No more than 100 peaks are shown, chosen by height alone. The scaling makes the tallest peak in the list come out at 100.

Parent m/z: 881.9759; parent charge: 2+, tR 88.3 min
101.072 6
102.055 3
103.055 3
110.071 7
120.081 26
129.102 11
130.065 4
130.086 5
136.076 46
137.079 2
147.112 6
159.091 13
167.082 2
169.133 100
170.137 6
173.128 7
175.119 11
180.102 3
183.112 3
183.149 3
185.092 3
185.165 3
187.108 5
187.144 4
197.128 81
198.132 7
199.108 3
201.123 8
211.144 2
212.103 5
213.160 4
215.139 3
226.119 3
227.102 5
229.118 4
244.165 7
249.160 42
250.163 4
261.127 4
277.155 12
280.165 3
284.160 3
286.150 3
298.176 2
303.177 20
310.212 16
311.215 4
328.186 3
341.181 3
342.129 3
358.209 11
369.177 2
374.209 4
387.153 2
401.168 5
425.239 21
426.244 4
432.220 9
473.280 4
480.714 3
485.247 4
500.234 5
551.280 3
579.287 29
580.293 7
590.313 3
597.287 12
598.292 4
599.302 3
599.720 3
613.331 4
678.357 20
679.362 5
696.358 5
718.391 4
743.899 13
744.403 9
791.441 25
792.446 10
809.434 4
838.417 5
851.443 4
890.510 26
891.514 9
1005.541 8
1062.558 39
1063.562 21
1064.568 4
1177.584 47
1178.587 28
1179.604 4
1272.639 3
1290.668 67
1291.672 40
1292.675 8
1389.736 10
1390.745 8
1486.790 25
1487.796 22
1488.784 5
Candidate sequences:
1. YIPVLDGDVLVFEQR 99%
Mods: none
Formula: C82H127N19O24
Calculated mass: 1761.9301 Da
Mass error: +4.0 ppm
Bonds covered: 13 of 14
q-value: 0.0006
Precursor neutral mass: 1761.937 Da
Cleavage: one end was not made by the enzyme
Explained peaks:
ion	m/z
internal-PV-28	169.133
internal-PV	197.128
y11	1290.668
y10	1177.584
Imm-Y	136.076
a2	249.160
y11 13C	1291.672
y9	1062.558
y4	579.287
y10 13C	1178.587
Imm-F	120.081
y7	890.510
y6	791.441
y13	1486.790
y13 13C	1487.796
internal-PVLD	425.239
y9 13C	1063.562
y5	678.357
y2	303.177
internal-IPV	310.212
y13^2+	743.899
internal-PVLDGD	597.287
b2	277.155
y1	175.119
y6 13C	792.446
y12	1389.736
y7 13C	891.514
y13^2+ 13C	744.403
y3	432.220
y12 13C	1390.745
y11 13C2	1292.675
internal-LD-28	201.123
y8	1005.541
y4 13C	580.293
internal-PV 13C	198.132
internal-PV-28 13C	170.137
Imm-Q	101.072
internal-LDGD	401.168
y5 13C	679.362
internal-PVLDGD 13C	598.292
y9 13C2	1064.568
b3	374.209
b4	473.280
internal-PVLD 13C	426.244
internal-IPV 13C	311.215
a2 13C	250.163
internal-VL	213.160
internal-LD	229.118
internal-VL-28	185.165
y2-17	286.150
internal-IP-28	183.149
internal-VLD	328.186
Imm-E	102.055
internal-IP	211.144
internal-DGDV	387.153
Imm-Y 13C	137.079

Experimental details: The sample originates from Drosophila melanogaster. The peptides result from digestion with trypsin. MS2 spectra: HCD, acquired on Q Exactive.